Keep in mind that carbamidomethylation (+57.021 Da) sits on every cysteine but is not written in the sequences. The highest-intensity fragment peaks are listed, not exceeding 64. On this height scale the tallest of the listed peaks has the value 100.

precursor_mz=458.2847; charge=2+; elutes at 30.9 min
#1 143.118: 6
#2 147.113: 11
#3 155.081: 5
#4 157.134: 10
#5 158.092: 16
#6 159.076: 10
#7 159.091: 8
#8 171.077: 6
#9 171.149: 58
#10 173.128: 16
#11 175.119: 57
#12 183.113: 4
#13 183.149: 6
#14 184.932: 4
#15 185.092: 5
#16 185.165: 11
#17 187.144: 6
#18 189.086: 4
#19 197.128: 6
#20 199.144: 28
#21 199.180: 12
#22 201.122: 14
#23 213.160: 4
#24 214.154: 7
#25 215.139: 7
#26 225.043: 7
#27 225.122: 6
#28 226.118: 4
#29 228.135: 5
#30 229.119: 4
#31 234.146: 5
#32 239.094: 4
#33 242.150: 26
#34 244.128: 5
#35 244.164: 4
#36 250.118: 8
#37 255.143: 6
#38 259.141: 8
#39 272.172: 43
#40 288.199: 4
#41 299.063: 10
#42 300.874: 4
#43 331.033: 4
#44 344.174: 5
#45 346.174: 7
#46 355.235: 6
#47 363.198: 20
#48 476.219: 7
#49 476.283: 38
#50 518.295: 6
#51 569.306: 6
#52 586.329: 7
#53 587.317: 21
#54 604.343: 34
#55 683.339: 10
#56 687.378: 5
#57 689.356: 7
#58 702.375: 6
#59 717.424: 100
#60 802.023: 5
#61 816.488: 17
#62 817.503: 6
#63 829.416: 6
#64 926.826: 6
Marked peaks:
175.119 y1
363.198 y3
476.283 y4
604.343 y5
717.424 y6
816.488 y7
199.144 b2
158.092 y1-NH3
259.141 y2-NH3
346.174 y3-NH3
586.329 y5-H2O
587.317 y5-NH3
171.149 a2
171.077 internal ST-H2O
173.128 internal LS-CO
183.113 internal LS-H2O
185.165 internal VL-CO
189.086 internal ST
201.122 internal LS
213.160 internal VL
214.154 internal LQ-CO
242.150 internal LQ
355.235 internal LQL
Leading candidate: VVLQLSTR, firm, 99%
Monoisotopic mass: 914.5549 Da
Share of listed intensity explained: 63%
Bond coverage: 6 of 7
From protein: Trehalose phosphorylase (MMYC01_207158, A0A175W0C2)
Position in protein: 694-701
Taxon: Madurella mycetomatis

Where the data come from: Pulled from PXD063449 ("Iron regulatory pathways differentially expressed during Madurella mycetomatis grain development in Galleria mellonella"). Derived from Madurella mycetomatis. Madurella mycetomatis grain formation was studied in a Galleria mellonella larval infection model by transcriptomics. The sample: strain: MM55; material: mycelia; treatment: iron limitation; time: 7 days; medium: iron-deplete yeast nitrogen base with glucose and glutamine, pH 6.5; extract: SDS lysate, FASP tryptic digest. Peptides were generated by digestion with trypsin. Instrument: Q Exactive (fragmentation by HCD).